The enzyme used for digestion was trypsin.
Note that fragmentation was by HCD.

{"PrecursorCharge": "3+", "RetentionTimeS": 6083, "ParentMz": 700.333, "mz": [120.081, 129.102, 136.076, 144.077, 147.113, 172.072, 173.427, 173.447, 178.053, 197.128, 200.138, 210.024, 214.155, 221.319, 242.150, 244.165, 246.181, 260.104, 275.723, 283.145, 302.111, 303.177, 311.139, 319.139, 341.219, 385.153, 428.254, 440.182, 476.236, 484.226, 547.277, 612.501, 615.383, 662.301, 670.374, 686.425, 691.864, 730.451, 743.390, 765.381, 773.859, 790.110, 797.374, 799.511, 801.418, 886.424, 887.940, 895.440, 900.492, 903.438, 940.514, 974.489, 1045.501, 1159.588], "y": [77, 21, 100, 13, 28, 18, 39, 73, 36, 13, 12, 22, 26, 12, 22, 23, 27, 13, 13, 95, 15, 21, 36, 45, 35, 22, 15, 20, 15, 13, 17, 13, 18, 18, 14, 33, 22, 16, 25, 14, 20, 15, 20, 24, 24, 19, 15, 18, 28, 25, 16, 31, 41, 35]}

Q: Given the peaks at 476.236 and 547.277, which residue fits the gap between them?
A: Spacing 71.041 -> alanine (A), residue mass 71.037.

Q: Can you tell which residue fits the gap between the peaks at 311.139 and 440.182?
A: Spacing 129.043 -> glutamate (E), residue mass 129.043.

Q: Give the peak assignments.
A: 120.081 is imm. F, 129.102 is y1-H2O, 136.076 is imm. Y, 147.113 is y1, 246.181 is y2, 283.145 is a2, 311.139 is b2, 440.182 is b3, 476.236 is y4, 547.277 is y5, 662.301 is y6, 773.859 is y14²⁺, 886.424 is y8-NH3, 903.438 is y8, 974.489 is y9, 1045.501 is y10

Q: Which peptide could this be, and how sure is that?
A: YFEIEDEKAALQDADDVK (very high)